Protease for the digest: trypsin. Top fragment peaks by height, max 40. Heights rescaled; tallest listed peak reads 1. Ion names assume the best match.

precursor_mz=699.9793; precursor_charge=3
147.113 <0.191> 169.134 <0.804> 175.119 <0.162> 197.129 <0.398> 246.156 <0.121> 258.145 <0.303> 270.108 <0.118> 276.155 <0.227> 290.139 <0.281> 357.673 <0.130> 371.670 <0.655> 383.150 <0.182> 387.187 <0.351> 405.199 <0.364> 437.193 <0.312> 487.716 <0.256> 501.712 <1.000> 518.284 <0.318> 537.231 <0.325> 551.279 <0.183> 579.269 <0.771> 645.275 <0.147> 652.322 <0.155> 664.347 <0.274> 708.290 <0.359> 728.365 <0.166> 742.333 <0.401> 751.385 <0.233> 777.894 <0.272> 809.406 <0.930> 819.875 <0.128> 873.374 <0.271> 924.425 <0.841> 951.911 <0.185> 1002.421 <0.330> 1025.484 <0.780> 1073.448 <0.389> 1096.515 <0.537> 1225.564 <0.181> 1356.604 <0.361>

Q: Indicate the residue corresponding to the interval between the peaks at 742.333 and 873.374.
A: Spacing 131.041 -> methionine (M), residue mass 131.040.

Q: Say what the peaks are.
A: y1 +K at 147.11, y2 +E at 276.16, y3 +E at 405.20, y4 +I at 518.28, y7 +GSF at 809.41, y8 +D at 924.43, y9 +T at 1025.48, y10 +A at 1096.52, y11 +E at 1225.56, y12 +M at 1356.60, b2 +PV at 197.13, b5 +MNH at 579.27, b5^2+ at 290.14, b6 +Y at 742.33, b6^2+ at 371.67, b7 +M at 873.37, b7^2+ at 437.19, b8 +E at 1002.42, b8^2+ at 501.71, b9 +A at 1073.45, b9^2+ at 537.23, b11^2+ +TD at 645.28, y2-18 at 258.15, y3-18 at 387.19, b13-18^2+ at 708.29, a2 at 169.13, a5 at 551.28, int MNH at 383.15

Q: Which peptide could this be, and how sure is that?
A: PVMNHYMEATDGSFIEEK
Certainty: confident, 99%